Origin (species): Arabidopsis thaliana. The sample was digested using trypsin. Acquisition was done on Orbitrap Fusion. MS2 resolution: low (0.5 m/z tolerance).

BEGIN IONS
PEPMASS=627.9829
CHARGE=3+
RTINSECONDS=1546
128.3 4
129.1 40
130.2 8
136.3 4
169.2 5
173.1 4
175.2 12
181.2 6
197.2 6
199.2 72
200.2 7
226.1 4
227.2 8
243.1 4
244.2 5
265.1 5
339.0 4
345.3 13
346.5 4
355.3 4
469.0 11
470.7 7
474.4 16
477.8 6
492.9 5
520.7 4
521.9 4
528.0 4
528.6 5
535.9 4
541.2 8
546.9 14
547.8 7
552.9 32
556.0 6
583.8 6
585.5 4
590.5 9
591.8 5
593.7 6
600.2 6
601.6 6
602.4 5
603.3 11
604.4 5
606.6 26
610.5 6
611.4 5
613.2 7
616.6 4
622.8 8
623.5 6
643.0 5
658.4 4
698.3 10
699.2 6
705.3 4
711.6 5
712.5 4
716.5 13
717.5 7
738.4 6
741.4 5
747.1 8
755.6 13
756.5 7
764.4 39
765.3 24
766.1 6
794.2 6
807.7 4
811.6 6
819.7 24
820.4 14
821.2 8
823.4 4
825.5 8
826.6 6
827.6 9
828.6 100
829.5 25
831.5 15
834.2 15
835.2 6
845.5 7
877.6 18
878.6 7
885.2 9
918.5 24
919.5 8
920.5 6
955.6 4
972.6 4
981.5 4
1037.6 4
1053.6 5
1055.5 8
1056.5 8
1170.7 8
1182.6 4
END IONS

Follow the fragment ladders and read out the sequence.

The precursor at m/z 627.9829, charge 3+, has a neutral mass of 1880.927 Da.

y series, reading in from the C-terminus, initial value water plus a proton (19.018):
y1 175.2: +156.2 = R
y3 345.3: +170.1 = a gap, perhaps A + V, or G + L/I
y4 474.4: +129.1 = E
y5 603.3: +128.9 = E
y6 716.5: +113.2 = L/I
y7 831.5: +115.0 = D
y8 918.5: +87.0 = S
y9 1055.5: +137.0 = H
y10 1170.7: +115.2 = D
MH+ - last y ion: 711.2 = a stretch that the mass alone does not identify

From the N-terminus, the b series, with one proton (1.007) as its origin:
b2 227.2: +226.2 = a gap, perhaps E + P, or L/I + L/I
b3 355.3: +128.1 = K/Q
b? 827.6: +472.3 = a stretch that the mass alone does not identify

Across the two ladders, b 355.3 to the complement of y 1170.7: 356.9 = a stretch that the mass alone does not identify

These steps get as far as [226.2](K/Q)[356.9]DHSDLEE[170.1]R, leaving the gaps open. Read L as L or I.

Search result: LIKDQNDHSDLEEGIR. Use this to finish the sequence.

LI weighs 226.168, for the gap of 226.2.
DQN weighs 357.128, for the gap of 356.9.
GI weighs 170.106, for the gap of 170.1.
Whole peptide: calculated 1880.923 Da, measured 1880.927.

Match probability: 99%
Ions assigned:
175.2 → y1
345.3 → y3
474.4 → y4
603.3 → y5
716.5 → y6
831.5 → y7
918.5 → y8
1055.5 → y9
1170.7 → y10
643.0 → y11(2+)
764.4 → y13(2+)
828.6 → y14(2+)
552.9 → y14(3+)
885.2 → y15(2+)
590.5 → y15(3+)
227.2 → b2
355.3 → b3
827.6 → b7
583.8 → b10(2+)
755.6 → y13-18(2+)
819.7 → y14-18(2+)
199.2 → a2
604.4 → y5 isotope
717.5 → y6 isotope
919.5 → y8 isotope